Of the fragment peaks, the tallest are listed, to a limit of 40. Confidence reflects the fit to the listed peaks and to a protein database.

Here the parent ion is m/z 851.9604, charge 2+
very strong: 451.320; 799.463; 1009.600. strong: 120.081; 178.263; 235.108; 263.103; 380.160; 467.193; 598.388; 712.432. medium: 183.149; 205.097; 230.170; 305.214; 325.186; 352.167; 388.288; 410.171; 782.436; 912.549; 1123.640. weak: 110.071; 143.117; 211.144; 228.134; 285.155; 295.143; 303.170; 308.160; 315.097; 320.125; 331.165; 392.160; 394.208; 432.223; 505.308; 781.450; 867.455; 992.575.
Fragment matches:
- 120.081: Imm-F
- 183.149: internal PI-CO
- 205.097: internal FG
- 211.144: internal PI
- 228.134: internal IN
- 235.108: a2
- 263.103: b2
- 285.155: internal GIN
- 295.143: internal FF
- 305.214: whole tag
- 325.186: internal INP
- 352.167: internal FFG
- 392.160: b3-H2O
- 410.171: b3
- 432.223: internal FGIN
- 451.320: y1
- 467.193: b4
- 505.308: y6^2
- 598.388: y2
- 712.432: y3
- 781.450: y4-H2O
- 782.436: y4-NH3
- 799.463: y4
- 912.549: y5
- 992.575: y6-NH3
- 1009.600: y6
- 1123.640: y7
Best match: DFFGINPISNFK(tmtpro), 99%
Calculated monoisotopic mass: 1701.9051 Da | Precursor mass error: +0.7 ppm | Matched intensity: 82% | Source protein: Sarcalumenin (Srl, Q7TQ48) | Taxon: Mus musculus | Residues the ladder does not order: D1-F2

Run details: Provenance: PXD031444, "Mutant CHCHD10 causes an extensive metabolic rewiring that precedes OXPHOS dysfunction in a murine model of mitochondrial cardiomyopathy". The sample was prepared from Mus musculus. Experimental condition: material: heart. For digestion, trypsin was used. Acquisition: HCD on Orbitrap Fusion Lumos.